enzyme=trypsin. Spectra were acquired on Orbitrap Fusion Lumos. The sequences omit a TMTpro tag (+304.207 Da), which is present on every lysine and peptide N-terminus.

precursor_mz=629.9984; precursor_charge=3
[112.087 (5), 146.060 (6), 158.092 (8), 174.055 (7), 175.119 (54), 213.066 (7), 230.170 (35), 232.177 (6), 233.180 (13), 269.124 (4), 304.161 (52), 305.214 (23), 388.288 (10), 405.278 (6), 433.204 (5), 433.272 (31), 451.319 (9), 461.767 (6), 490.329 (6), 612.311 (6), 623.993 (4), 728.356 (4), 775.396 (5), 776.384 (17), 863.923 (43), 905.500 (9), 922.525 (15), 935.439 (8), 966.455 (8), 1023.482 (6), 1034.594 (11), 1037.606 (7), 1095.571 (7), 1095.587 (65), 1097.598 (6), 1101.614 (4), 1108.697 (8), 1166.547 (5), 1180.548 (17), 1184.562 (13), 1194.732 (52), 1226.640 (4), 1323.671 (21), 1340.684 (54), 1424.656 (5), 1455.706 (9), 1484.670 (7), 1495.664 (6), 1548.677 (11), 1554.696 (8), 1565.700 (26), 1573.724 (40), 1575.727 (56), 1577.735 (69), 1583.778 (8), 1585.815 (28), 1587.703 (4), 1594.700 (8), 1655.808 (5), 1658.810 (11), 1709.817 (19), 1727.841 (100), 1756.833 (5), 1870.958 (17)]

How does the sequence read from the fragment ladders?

Given a precursor m/z of 629.9984 and a charge of 3+, the neutral mass equals 1886.973 Da.

y series (read from the C-terminus; start 19.018, water plus a proton):
y1 175.119: +156.101 = R
y2 304.161: +129.042 = E
y3 433.204: +129.043 = E
y5 922.525: +489.321 = a gap consistent with G + K(+304.21)
y 1226.640: +304.115 = an unassigned stretch
y 1340.684: +114.044 = N
y 1455.706: +115.022 = D
The whole peptide (MH+) lies 432.27 above the last y ion, matching Q with the terminal +304.21

b ladder as read from the N-terminus, with a proton (1.007) as the base:
b1 433.272: +432.265 = Q with the terminal +304.21
b 776.384: +343.112 = an unassigned stretch
b 966.455: +190.071 = W(+3.99)
b 1023.482: +57.027 = G

Between the cleavages of b 776.384 and y 1226.640, by the precursor mass: 114.04 = N
Between the cleavages of b 1023.482 and y 433.204, by the precursor mass: 432.30 = K(+304.21)

The peptide matched here is QDNNW[Trp->Kynurenin]GKEER; its mass is calculated as 1886.973 Da.

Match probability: 90%
Annotation:
175.119  y1
1340.684  y8
304.161  y2
433.272  b1
305.214  cleaved tag
1323.671  y8-NH3
776.384  b4
922.525  y5
1455.706  y9
905.500  y5-NH3
158.092  y1-NH3
966.455  b5
1095.571  y6-NH3
461.767  y5^2
405.278  a1
1023.482  b6
112.087  imm. R-NH3
433.204  y3
1226.640  y7
623.993  prec-H2O^3
728.356  y9^2